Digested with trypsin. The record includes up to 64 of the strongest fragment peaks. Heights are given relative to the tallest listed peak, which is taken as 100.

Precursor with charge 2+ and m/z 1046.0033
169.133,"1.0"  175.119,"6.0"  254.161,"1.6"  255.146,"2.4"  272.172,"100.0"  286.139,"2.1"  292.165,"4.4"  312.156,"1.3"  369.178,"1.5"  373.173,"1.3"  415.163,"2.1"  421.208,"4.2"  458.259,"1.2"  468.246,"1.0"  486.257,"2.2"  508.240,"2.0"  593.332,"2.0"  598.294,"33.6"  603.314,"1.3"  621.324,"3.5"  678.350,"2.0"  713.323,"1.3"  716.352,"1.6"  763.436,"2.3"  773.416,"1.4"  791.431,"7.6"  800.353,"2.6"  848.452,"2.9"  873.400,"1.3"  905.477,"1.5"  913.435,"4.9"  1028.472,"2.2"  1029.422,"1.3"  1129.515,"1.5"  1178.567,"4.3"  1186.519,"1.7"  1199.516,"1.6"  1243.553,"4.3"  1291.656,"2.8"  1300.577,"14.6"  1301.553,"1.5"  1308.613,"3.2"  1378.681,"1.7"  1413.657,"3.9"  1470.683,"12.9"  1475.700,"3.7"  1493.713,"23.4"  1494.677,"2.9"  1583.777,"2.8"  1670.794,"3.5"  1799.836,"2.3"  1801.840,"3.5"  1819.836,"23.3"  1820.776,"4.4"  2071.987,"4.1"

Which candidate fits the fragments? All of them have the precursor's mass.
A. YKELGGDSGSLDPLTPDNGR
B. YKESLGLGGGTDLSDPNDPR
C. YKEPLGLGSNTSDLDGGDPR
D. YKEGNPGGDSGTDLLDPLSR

B

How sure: very strong, 99%
Interpreted peaks: 175.119 is y(1), 254.161 is y(2)-H2O, 255.146 is y(2)-NH3, 272.172 is y(2), 292.165 is b(2), 421.208 is b(3), 458.259 is internal-KESL, 508.240 is b(4), 593.332 is a(5), 598.294 is y(5), 603.314 is b(5)-H2O, 621.324 is b(5), 678.350 is b(6), 713.323 is y(6), 763.436 is a(7), 773.416 is b(7)-H2O, 791.431 is b(7), 800.353 is y(7), 848.452 is b(8), 905.477 is b(9), 913.435 is y(8), 1028.472 is y(9), 1129.515 is y(10), 1178.567 is b(12), 1243.553 is y(12), 1291.656 is b(13), 1300.577 is y(13), 1378.681 is b(14), 1413.657 is y(14), 1470.683 is y(15), 1475.700 is b(15)-H2O, 1493.713 is b(15), 1583.777 is y(16), 1670.794 is y(17), 1799.836 is y(18), 1801.840 is b(18)-H2O, 1819.836 is b(18)